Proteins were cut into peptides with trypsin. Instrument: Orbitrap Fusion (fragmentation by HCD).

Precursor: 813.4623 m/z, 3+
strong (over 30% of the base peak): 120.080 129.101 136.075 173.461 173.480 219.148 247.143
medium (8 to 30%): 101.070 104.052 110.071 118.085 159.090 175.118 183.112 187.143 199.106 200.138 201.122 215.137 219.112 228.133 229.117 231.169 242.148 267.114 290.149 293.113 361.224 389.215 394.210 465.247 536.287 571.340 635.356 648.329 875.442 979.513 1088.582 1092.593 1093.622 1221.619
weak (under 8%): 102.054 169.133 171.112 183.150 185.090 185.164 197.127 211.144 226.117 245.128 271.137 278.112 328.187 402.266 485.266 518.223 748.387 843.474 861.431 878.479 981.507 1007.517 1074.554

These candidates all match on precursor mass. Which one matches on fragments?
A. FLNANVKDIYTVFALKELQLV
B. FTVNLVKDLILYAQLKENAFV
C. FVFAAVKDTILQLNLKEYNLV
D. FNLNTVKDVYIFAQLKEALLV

Answer: C (FVFAAVKDTILQLNLKEYNLV). Compare the matched b and y ions: 2 for A, 1 for B, 10 for C and 2 for D.

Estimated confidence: confident, 99%
Peaks accounted for: [(101.070, "Imm-Q"), (102.054, "Imm-E"), (118.085, "y1"), (120.080, "Imm-F"), (136.075, "Imm-Y"), (219.148, "a2"), (231.169, "y2"), (242.148, "AAV internal"), (247.143, "b2"), (290.149, "FAA internal"), (328.187, "y3-NH3"), (389.215, "VFAA internal"), (394.210, "b3"), (465.247, "b4"), (485.266, "NLKE internal"), (536.287, "b5"), (635.356, "b6"), (748.387, "y6-NH3"), (861.431, "b8-NH3"), (878.479, "b8"), (979.513, "b9"), (1088.582, "y9-NH3"), (1092.593, "b10")]